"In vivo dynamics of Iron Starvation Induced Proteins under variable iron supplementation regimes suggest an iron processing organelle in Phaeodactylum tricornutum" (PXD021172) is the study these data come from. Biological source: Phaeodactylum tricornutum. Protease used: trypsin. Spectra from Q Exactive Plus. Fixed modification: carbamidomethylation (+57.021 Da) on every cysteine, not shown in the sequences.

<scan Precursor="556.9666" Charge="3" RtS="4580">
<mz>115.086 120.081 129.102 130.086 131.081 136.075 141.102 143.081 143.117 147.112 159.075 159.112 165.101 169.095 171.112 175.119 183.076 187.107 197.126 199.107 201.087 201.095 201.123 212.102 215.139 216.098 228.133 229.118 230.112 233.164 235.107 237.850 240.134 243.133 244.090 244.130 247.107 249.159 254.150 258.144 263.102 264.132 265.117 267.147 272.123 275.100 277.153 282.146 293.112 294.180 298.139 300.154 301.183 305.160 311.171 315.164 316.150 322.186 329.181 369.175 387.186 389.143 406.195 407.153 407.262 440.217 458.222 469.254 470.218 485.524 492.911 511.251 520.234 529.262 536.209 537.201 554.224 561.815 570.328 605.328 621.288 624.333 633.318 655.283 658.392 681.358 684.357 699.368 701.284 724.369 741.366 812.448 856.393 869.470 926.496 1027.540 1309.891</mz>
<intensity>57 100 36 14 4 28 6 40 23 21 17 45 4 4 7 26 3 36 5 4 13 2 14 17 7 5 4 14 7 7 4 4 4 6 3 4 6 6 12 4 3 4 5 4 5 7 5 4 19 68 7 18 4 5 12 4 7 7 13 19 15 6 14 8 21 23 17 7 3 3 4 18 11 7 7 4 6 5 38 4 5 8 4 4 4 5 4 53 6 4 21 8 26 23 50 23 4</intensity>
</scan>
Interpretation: AASVEALTGGIEYLFK (99%)
PTMs: none; Calculated mass: 1667.8770 Da; Cleavages seen: 14 of 15; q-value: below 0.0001; Protein match: Dihydrolipoyl dehydrogenase (DLDH, B7FVM3); Location: 120-135; Measured neutral mass: 1667.878 Da
Interpreted peaks: y1 147.112, y2 294.180, y3 407.262, y4 570.328, y5 699.368, y6 812.448, y7 869.470, y8 926.496, y9 1027.540, b2 143.081, b3 230.112, b4 329.181, b5 458.222, b6 529.262, y1-18 129.102, y1-17 130.086, y2-17 277.153, y5-18 681.358, y10-18^2 561.815, b3-18 212.102, b4-18 311.171, b5-18 440.217, b6-18 511.251, b7-18 624.333, a2 115.086, a4 301.183, internal AS-28 131.081, internal GI-28 143.117, internal AS 159.075, internal SV-28 159.112, internal SV-18 169.095, internal GI 171.112, internal EA-18 183.076, internal SV 187.107, internal LT-18 197.126, internal EA 201.087, internal VE-28 201.123, internal LT 215.139, internal TGG 216.098, internal GGI 228.133, internal VE 229.118, internal ASV-18 240.134, internal IE 243.133, internal ASV 258.144, internal EY-28 265.117, internal EY-18 275.100, internal VEA-18 282.146, internal EY 293.112, internal SVE-18 298.139, internal VEA 300.154, internal SVE 316.150, internal ASVE 387.186, internal IEY 406.195, immonium F 120.081, immonium Y 136.075
Probable second peptide in the scan: QYDFFIDGQSFFR (3+), giving y1 175.119, y2 322.186, b3 407.153, y3 469.254, b4 554.224, b5 701.284, y6 741.366, y7 856.393